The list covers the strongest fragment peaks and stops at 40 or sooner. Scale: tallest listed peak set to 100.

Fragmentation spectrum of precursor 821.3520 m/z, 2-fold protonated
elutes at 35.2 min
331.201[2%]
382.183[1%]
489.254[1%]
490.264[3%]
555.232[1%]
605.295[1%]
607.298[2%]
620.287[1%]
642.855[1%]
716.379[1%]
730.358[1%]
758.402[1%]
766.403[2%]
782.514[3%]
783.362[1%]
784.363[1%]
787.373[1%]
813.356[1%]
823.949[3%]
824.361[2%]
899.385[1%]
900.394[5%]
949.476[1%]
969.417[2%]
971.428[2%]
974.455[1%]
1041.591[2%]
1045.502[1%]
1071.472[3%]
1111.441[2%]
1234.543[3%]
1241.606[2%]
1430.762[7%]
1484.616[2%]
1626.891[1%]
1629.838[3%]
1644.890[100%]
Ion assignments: y(3) (489.25); y(4) (620.29); y(5) (783.36); y(7) (969.42)
Suggested sequence: ASYSYTADYMWQR, probability 0.90
Elemental formula: C74H100N18O23S
Monoisotopic mass: 1640.6929 Da
Explained intensity: 3%
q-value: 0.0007
Precursor neutral mass: 1640.689 Da

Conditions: Organism: Flavobacterium johnsoniae. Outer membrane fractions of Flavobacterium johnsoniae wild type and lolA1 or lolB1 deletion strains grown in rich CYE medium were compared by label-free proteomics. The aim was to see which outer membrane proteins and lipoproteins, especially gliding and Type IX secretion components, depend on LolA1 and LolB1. Protease for the digest: trypsin. Mass spectrometer used: timsTOF Pro.